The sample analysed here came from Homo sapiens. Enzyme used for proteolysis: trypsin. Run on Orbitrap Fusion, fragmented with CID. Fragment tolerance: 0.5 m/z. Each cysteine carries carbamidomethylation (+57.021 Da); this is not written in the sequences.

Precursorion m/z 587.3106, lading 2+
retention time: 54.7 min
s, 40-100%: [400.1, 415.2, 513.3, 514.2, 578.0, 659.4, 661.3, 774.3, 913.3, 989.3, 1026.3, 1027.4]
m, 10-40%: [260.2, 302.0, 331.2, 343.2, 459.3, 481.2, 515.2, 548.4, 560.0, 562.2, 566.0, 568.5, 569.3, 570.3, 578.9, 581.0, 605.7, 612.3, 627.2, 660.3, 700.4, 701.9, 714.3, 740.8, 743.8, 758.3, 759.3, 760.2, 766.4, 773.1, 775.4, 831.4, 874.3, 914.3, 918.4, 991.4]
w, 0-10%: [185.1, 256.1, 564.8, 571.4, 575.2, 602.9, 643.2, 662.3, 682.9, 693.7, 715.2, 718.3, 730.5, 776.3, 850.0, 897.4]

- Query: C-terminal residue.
  R (arginine).

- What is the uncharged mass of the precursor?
  Computed: 1172.607 Da. Method: (m/z − 1.00728) × 2.

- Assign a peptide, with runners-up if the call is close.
  ALDDFVLGSAR[Label:13C(6)15N(4)]
Estimated probability: 0.99

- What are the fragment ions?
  [(185.1, "y1 or b2"), (256.1, "y2"), (343.2, "y3"), (400.1, "y4"), (415.2, "b4"), (513.3, "y5"), (562.2, "b5"), (578.0, "p-H2O++"), (612.3, "y6"), (643.2, "b6-H2O"), (661.3, "b6"), (662.3, "b6 13C"), (759.3, "y7"), (760.2, "y7 13C"), (774.3, "b7"), (775.4, "b7 13C"), (831.4, "b8"), (874.3, "y8"), (918.4, "b9"), (989.3, "y9")]

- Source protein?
  PRA1 family protein 2 (PRAF2, O60831), residues 11 to 21.

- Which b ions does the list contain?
  b4, b5, b6, b7, b8 and b9.

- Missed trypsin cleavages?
  None were missed.